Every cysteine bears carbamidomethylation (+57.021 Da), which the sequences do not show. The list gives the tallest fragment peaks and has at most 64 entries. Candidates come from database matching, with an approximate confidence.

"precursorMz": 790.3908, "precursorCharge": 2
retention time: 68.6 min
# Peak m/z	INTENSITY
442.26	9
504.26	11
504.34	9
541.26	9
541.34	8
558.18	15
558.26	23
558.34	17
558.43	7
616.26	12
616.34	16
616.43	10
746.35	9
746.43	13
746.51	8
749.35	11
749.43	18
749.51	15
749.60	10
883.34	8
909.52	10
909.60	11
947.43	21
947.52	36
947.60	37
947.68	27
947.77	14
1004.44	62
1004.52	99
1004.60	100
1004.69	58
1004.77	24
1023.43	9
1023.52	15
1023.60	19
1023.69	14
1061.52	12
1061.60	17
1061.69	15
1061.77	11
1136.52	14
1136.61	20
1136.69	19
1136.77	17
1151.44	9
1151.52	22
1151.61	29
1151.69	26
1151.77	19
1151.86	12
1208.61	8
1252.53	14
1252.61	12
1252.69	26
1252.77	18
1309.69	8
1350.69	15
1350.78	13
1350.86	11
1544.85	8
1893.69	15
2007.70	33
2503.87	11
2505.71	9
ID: none found

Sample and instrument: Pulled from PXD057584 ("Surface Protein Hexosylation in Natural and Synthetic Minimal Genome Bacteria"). Organisms in this study: Mycoplasmoides genitalium G37 and Mycoplasma mycoides subsp. capri str. GM12. Stationary-phase cells grown in SP4 with maltose, PBS-washed, osmotically lysed, membranes pelleted at 36,000 x g; Rapigest, reduction/alkylation, trypsin/Lys-C digest, C18 cleanup; nanoLC C18 on Orbitrap Velos Pro, top-18 CID DDA. Recorded for this sample: strain: JCVI-Syn3A; material: membrane-enriched cell fraction; genotype: synthetic minimal genome; medium: SP4 medium with 3 mg/mL maltose; time: stationary phase; extract: trypsin/Lys-C digest, C18 cleanup. Protein cleavage by trypsin. Spectra from LTQ Orbitrap Velos Pro. Fragment masses are of low resolution, good to about 0.5 m/z.